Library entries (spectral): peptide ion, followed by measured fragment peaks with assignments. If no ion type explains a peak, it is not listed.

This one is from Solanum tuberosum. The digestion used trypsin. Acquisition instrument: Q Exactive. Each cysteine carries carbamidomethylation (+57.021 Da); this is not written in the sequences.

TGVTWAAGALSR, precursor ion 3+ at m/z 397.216
86.097; 0.115 immonium L/I
175.118; 0.045 y1
240.134; 0.019 b3-H2O
242.149; 0.076 int. GAL
258.144; 0.057 b3
262.150; 0.114 y2
341.181; 0.066 b4-H2O
375.233; 0.305 y3
446.271; 0.214 y4
503.292; 1.000 y5
574.328; 0.655 y6
645.368; 0.207 y7
P(correct): 99%

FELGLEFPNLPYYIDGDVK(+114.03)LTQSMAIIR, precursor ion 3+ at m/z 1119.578
277.117; 0.027 b2
325.185; 0.024 int. PNL
424.185; 0.036 int. PYY
447.222; 0.034 b4
472.322; 0.016 y4
532.311; 0.031 a5
537.269; 0.022 int. LPYY
560.306; 0.025 b5
585.299; 0.016 int. PNLPY
603.363; 0.018 y5
652.295; 0.040 int. PYYID
690.395; 0.071 y6
748.363; 0.042 int. PNLPYY
808.422; 0.026 a7
818.451; 0.094 y7
836.422; 0.039 b7
919.499; 0.307 y8
1032.583; 0.401 y9
1099.065; 0.361 y18++
1155.607; 0.103 y19++
1160.591; 0.078 b10
1261.153; 0.386 y21++
1274.720; 0.406 y10
1334.687; 0.174 y22++
1373.790; 0.300 y11
1488.797; 0.187 y12
1545.835; 0.687 y13
1660.861; 1.000 y14
1773.945; 0.647 y15
1937.008; 0.526 y16
P(correct): 90%